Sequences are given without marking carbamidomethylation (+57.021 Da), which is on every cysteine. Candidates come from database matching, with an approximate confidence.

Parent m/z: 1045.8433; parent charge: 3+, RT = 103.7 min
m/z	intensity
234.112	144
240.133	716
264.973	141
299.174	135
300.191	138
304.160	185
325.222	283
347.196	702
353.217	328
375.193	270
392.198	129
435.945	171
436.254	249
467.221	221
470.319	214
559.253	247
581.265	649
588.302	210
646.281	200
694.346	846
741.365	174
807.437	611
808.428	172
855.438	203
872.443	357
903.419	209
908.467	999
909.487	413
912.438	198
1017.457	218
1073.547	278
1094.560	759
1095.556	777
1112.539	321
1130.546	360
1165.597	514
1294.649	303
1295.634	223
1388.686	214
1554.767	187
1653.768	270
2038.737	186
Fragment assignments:
mz,ion
234.112,y3++
240.133,int. PAA
300.191,int. VSL
304.160,y2
353.217,int. IPAA
467.221,y3
559.253,int. PGTGM(ox)V
581.265,y4
694.346,y5
807.437,y6
908.467,y7
1017.457,b11
1094.560,y8
1095.556,y8 isotope
1112.539,b12-H2O
1130.546,b12
1165.597,y9
1294.649,y10
1653.768,y13
Peptide candidates:
#1 NGSPGTGM(ox)VSLIPAAITEEEAWTIINYER (confidence 90%)
Calculated mass: 3134.5230 Da; Precursor mass error: -4.8 ppm; Intensity explained: 61%; Backbone bonds with an ion: 12 of 28; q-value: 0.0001; From protein: Putative Monoheme cytochrome c (NITMOv2_3685, A0A0K2GHH6); Taxon: Nitrospira moscoviensis; Observed mass: 3134.508 Da

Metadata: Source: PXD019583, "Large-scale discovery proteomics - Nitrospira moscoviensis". The sample comes from Nitrospira moscoviensis. Enzyme used for proteolysis: trypsin. Mass spectrometer used: Q Exactive.